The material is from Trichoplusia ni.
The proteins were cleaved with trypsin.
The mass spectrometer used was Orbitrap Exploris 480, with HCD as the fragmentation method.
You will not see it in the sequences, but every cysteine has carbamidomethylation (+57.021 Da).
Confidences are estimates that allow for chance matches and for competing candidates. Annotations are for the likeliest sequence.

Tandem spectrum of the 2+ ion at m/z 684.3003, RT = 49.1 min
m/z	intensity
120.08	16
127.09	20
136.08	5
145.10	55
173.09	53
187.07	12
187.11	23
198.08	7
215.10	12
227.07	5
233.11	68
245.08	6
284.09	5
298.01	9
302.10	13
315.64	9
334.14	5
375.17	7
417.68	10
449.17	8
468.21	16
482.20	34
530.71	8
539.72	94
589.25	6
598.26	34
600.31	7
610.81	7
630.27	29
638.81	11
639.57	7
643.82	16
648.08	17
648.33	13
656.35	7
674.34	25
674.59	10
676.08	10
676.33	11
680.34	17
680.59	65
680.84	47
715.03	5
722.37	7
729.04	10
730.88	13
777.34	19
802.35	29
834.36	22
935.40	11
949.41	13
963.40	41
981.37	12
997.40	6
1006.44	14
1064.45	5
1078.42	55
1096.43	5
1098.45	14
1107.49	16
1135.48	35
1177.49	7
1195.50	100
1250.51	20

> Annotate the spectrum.
y2+ +DV at 233.11 | y8+ at 997.40 | y9+ +T at 1098.45 | y10+ +P at 1195.50 | y10++ at 598.26 | b2+ +AT at 173.09 | b7+ at 802.35 | b8+ +F at 949.41 | b9+ +G at 1006.44 | b10+ +E at 1135.48 | b11+ +D at 1250.51 | y2-H2O+ at 215.10 | y10-H2O+ at 1177.49 | y10-H2O++ at 589.25 | a2+ at 145.10 | a10+ at 1107.49 | int. GED-H2O at 284.09 | int. GED at 302.10 | int. FGE at 334.14 | int. DFGE at 449.17 | int. PTRCD at 630.27 | int. PTRCDF at 777.34 | immonium F at 120.08

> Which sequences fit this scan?
1) ATPTRCDFGEDV (confidence 0.99)

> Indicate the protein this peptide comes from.
RE1-silencing transcription factor-like isoform X4 (LOC113493546, A0A7E5VGK3), residues 1022 to 1033.

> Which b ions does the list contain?
b2, b7, b8, b9, b10 and b11.

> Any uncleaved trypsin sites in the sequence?
Missed sites: 1, after R5.

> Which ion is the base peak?
It is y10+ at m/z 1195.50: the last 10 residues (PTRCDFGEDV), charge 1+.